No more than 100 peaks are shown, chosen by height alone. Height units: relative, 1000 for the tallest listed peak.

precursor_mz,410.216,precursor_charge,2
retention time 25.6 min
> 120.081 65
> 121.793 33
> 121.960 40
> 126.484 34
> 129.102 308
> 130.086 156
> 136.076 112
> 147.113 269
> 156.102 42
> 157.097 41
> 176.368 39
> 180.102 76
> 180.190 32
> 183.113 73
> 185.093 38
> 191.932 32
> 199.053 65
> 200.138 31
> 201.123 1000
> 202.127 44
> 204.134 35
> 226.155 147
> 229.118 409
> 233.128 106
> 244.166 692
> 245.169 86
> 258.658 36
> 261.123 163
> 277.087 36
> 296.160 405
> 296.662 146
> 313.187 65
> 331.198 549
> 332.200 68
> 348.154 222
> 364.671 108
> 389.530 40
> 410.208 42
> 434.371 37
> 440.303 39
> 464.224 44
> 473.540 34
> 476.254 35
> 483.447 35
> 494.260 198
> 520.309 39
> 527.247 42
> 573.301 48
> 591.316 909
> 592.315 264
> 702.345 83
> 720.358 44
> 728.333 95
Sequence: VEPYSPK - confident
Modified residues: none | Backbone bonds with an ion: 6 of 6 | Taxon: Trichoplusia ni | Observed mass: 818.417 Da
Fragment ions: 201.123 a2 | 591.316 y5 | 244.166 y2 | 331.198 y3 | 229.118 b2 | 296.160 y5^2 | 129.102 y1-H2O | 147.113 y1 | 592.315 y5+i | 348.154 internal-PYS | 494.260 y4 | 261.123 internal-PY | 130.086 y1-NH3 | 226.155 y2-H2O | 296.662 y5^2+i | 136.076 imm(Y) | 233.128 internal-PY-CO | 245.169 y2+i | 702.345 y6-H2O | 332.200 y3+i | 313.187 y3-H2O | 573.301 y5-H2O | 202.127 a2+i | 720.358 y6 | 157.097 internal-SP-CO | 185.093 internal-SP | 476.254 y4-H2O

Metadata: The specimen is from Trichoplusia ni. Complexes overexpressed in High Five cells, purified by HisTrap and size-exclusion chromatography; in-solution urea denaturation, DTT/IAA, digestion with trypsin, LysC or AspN (semi-specific N-terminal search); Orbitrap Exploris 480. Sample details: strain: High Five cells; material: purified recombinant human UBR4/KCMF1/CALM1 complex with copurified insect proteins; extract: HisTrap affinity and size-exclusion purification. Cleaved with trypsin. Spectra were acquired by HCD fragmentation; the instrument was Orbitrap Exploris 480.